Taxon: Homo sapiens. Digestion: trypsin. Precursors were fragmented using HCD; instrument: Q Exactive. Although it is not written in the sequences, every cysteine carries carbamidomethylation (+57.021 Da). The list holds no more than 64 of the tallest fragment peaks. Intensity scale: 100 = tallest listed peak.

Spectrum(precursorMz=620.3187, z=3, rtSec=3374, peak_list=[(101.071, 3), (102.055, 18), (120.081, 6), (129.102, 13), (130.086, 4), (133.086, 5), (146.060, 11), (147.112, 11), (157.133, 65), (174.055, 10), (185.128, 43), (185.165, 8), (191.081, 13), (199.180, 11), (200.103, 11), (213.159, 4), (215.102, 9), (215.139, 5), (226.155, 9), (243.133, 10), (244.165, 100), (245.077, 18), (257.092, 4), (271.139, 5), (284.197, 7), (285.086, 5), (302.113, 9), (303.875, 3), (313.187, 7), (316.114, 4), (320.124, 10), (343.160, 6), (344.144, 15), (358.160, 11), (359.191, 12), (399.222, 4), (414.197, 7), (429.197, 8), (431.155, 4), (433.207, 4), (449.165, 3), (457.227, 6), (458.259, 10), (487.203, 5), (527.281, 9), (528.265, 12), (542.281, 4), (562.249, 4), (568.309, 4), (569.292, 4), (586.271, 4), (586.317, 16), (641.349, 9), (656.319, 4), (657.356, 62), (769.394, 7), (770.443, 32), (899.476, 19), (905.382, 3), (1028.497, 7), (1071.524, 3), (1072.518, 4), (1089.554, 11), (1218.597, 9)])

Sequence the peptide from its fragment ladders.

Precursor (3+) at m/z 620.3187: neutral mass 1857.934 Da.

y ions, from the C-terminus, starting at water plus a proton (19.018):
y1 147.112: +128.094 = K
y2 244.165: +97.053 = P
y3 359.191: +115.026 = D
y4 458.259: +99.068 = V
y5 586.317: +128.058 = Q
y6 657.356: +71.039 = A
y7 770.443: +113.087 = L/I
y8 899.476: +129.033 = E
y9 1089.554: +190.078 = W(+3.99)
y10 1218.597: +129.043 = E
Last y ion to whole peptide (MH+): 640.34 = a gap that this step does not resolve

From a start of one proton (1.007), the b ions read from the N-terminal end:
b2 185.128: +184.121 = a gap that may be A + L/I (this step gives no order)
b3 284.197: +99.069 = V
b4 399.222: +115.025 = D
b5 528.265: +129.043 = E
b6 641.349: +113.084 = L/I

These steps get as far as [184.121 Da]VDELEW(kyn)ELAQVDPK, leaving the gaps open. Leu and Ile weigh the same, so both are written L.

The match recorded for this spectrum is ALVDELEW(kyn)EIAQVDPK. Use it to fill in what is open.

AL accounts for the 184.121 gap (calc. 184.121).
Calculated mass 1857.936 Da; observed 1857.934 Da.

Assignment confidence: 0.90
Annotation:
* 244.165 = y2
* 157.133 = a2
* 657.356 = y6
* 185.128 = b2
* 770.443 = y7
* 899.476 = y8
* 102.055 = immonium E
* 245.077 = DE internal
* 586.317 = y5
* 344.144 = VDE internal
* 129.102 = y1-H2O
* 359.191 = y3
* 528.265 = b5
* 200.103 = AQ internal
* 1089.554 = y9
* 147.112 = y1
* 358.160 = DEL internal
* 458.259 = y4
* 320.124 = EW(kyn) internal
* 243.133 = EL internal
* 226.155 = y2-H2O
* 215.102 = VD internal
* 302.113 = EW(kyn)-H2O internal
* 641.349 = b6
* 1218.597 = y10
* 185.165 = LV-CO internal
* 284.197 = b3
* 313.187 = IAQ internal
* 414.197 = AQVD internal
* 457.227 = LVDE internal
* 343.160 = QVD internal
* 487.203 = DELE internal
* 215.139 = EL-CO internal
* 399.222 = b4
* 130.086 = y1-NH3
* 213.159 = LV internal
* 569.292 = y5-NH3
* 433.207 = LEW(kyn) internal
* 562.249 = ELEW(kyn) internal
* 568.309 = y5-H2O
* 431.155 = EW(kyn)E-H2O internal
* 1072.518 = y9-NH3
* 449.165 = EW(kyn)E internal
* 101.071 = immonium Q